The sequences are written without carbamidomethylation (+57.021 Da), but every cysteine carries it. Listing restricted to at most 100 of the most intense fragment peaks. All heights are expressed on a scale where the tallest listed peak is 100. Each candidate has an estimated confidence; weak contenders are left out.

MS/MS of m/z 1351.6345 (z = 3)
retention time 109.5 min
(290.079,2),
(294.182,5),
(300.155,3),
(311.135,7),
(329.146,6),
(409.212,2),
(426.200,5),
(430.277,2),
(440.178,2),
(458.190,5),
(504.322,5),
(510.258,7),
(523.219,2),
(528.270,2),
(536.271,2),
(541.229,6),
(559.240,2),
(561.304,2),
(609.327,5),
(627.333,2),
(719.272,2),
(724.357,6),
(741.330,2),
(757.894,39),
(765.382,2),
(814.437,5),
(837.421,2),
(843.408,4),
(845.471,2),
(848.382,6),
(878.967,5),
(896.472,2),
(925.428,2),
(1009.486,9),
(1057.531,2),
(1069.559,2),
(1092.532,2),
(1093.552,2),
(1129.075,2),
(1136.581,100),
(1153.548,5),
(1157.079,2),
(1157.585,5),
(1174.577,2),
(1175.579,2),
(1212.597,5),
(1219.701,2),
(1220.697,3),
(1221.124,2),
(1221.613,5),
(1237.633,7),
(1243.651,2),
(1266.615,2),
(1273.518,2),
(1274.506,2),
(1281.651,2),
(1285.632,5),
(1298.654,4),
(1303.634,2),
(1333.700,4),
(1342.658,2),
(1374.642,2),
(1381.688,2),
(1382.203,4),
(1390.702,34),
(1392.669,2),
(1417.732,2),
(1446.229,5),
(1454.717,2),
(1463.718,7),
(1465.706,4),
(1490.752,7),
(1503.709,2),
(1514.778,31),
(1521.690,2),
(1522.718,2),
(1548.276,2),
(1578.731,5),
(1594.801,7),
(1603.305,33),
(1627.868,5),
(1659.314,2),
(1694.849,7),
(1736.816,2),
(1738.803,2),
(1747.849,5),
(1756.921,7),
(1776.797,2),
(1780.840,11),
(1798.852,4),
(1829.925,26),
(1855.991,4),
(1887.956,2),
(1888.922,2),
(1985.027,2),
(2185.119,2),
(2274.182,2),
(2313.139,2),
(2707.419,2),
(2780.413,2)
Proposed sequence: EAQETCEPEAQPLEQGAAEEVELPGTEERPVLSSQSK - 0.99
Precursor mass error: +0.3 ppm
Explained intensity: 45%
Bond coverage: 20 of 36
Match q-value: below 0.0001
Order not fixed by the main ion series: E1-Q3, P8-A10, P12-L13, G16-A17, G25-R29, P30-L32, S33-K37
Interpreted peaks: 290.079 (int(CE)), 311.135 (b3-H2O+), 329.146 (b3+), 426.200 (int(PEAQ)), 440.178 (b4-H2O+), 458.190 (b4+), 536.271 (y5+), 541.229 (b5-H2O+), 559.240 (b5+), 719.272 (b6+), 757.894 (y14++), 814.437 (y15++), 845.471 (y8+), 878.967 (y16++), 1057.531 (y19++), 1157.079 (y22++), 1157.585 (y22++ iso1), 1212.597 (y23-NH3++), 1221.124 (y23++), 1273.518 (b11+), 1285.632 (y24++), 1381.688 (y26-H2O++), 1382.203 (y26-NH3++), 1390.702 (y26++), 1417.732 (y13+), 1446.229 (y27-NH3++), 1454.717 (y27++), 1514.778 (y14+), 1594.801 (y30-NH3++), 1603.305 (y30++), 1627.868 (y15+), 1659.314 (y31-NH3++), 1738.803 (y32-H2O++), 1747.849 (y32++), 1756.921 (y16+), 1855.991 (y17+), 1985.027 (y18+), 2185.119 (y20+), 2313.139 (y22+), 2780.413 (y26+)

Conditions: In terms of species, the sample is from Mus musculus. Conditions of this sample: genotype: wild type. Protein digestion was performed with trypsin. Acquired on Q Exactive Plus with HCD.